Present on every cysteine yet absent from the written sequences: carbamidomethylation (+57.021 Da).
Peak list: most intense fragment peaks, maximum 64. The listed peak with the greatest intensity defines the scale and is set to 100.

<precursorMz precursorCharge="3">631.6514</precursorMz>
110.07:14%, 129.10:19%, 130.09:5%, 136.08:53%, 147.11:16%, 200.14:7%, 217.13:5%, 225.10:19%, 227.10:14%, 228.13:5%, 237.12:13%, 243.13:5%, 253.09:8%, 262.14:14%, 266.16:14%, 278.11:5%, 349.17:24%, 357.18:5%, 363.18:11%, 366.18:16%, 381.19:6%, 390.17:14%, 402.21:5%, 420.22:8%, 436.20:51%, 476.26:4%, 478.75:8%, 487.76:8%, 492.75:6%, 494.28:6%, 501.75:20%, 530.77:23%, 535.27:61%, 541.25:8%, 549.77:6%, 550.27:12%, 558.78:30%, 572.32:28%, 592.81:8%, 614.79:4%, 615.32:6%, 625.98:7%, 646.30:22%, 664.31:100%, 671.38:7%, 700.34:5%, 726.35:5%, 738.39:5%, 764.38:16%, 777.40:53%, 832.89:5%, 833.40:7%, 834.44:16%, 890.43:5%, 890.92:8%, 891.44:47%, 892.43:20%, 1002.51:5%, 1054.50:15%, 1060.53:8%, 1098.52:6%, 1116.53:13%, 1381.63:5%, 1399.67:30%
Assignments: y1 +K = 147.11 | y2 +D = 262.14 | y3 +S = 349.17 | y4 +S = 436.20 | y5 +V = 535.27 | y6 +E = 664.31 | y7 +I = 777.40 | y8 +N = 891.44 | y9 +Y = 1054.50 | y12 +PFT = 1399.67 | y12(2+) = 700.34 | y13(2+) +K = 764.38 | y15(2+) +N[+0.9840]H = 890.43 | b3 +LN[+0.9840]H = 366.18 | b4 +K = 494.28 | b6 +PF = 738.39 | b7(2+) +T = 420.22 | b8 +Y = 1002.51 | b8(2+) = 501.75 | b9 +N = 1116.53 | b9(2+) = 558.78 | b10(2+) +I = 615.32 | y1-18 = 129.10 | y1-17 = 130.09 | y6-18 = 646.30 | b4-18 = 476.26 | b8-18(2+) = 492.75 | b9-18(2+) = 549.77 | b9-17(2+) = 550.27 | precursor-17(3+) = 625.98 | internal-NI-28 = 200.14 | internal-N[+0.9840]H-28 = 225.10 | internal-NI = 228.13 | internal-IE = 243.13 | internal-N[+0.9840]H = 253.09 | internal-HK = 266.16 | internal-YN = 278.11 | internal-NIE = 357.18 | internal-N[+0.9840]HK = 381.19 | imm H = 110.07 | imm Y = 136.08 | y15(2+) isotope = 890.92
Proposed sequence: LN[+0.9840]HKPFTYNIEVSSDK, favoured

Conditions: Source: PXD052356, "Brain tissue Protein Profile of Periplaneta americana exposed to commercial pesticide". The sample was obtained from Periplaneta americana. Experimental condition: material: brain tissue; treatment: commercial pesticide (Laxman Rekha). The peptides come from proteins digested with trypsin. The instrument was Q Exactive, and the fragmentation method was HCD.